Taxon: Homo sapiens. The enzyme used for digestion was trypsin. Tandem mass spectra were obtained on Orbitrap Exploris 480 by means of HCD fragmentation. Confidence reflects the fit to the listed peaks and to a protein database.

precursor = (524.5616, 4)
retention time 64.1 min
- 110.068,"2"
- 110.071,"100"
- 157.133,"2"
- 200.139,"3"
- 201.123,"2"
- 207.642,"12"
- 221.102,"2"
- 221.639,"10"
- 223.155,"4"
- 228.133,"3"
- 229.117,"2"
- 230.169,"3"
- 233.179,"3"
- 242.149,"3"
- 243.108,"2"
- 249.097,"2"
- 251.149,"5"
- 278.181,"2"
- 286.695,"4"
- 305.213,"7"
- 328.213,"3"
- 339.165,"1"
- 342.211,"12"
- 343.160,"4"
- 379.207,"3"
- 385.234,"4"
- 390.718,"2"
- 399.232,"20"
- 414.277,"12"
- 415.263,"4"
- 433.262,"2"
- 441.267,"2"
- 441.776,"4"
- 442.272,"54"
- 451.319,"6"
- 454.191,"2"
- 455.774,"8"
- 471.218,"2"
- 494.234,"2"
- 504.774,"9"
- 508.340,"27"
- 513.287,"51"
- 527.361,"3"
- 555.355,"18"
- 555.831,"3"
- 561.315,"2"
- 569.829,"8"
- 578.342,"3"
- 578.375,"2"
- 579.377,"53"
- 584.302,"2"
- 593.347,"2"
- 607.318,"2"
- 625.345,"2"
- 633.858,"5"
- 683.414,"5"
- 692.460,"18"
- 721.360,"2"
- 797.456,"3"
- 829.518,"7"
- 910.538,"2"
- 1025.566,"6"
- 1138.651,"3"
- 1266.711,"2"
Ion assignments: 451.32 y1 +K[+304.2071], 508.34 y2 +G, 579.38 y3 +A, 692.46 y4 +L, 829.52 y5 +H, 415.26 y5 2+, 593.35 y8 2+ +DIQ, 442.27 b1 +[+304.2071]-H, 221.64 b1 2+, 555.36 b2 +I, 278.18 b2 2+, 683.41 b3 +Q, 342.21 b3 2+, 797.46 b4 +N, 399.23 b4 2+, 910.54 b5 +I, 455.77 b5 2+, 1025.57 b6 +D, 513.29 b6 2+, 1138.65 b7 +I, 569.83 b7 2+, 1266.71 b8 +Q, 633.86 b8 2+, 390.72 b4-NH3 2+, 504.77 b6-NH3 2+, 561.32 b7-NH3 2+, 625.35 b8-NH3 2+, 414.28 a1, 527.36 a2, 200.14 internal NI-CO, 201.12 internal ID-CO, 223.16 internal HL-CO, 228.13 internal NI, 229.12 internal ID, 242.15 internal IQ, 243.11 internal QN, 251.15 internal HL, 343.16 internal NID, 379.21 internal IQH, 471.22 internal QNID, 494.23 internal DIQH, 110.07 immonium H, 305.21 tag ion
Best match: [+304.2071]-HIQNIDIQHLAGK[+304.2071] (99%)
Modified residues: a TMTpro tag on the N-terminus and a TMTpro tag on K13; Chemical formula: C81[13C]14H157N23[15N]4O25; Error: -1.1 ppm; Matched intensity: 89%; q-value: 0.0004; Precursor neutral mass: 2094.217 Da; Order taken from the database: none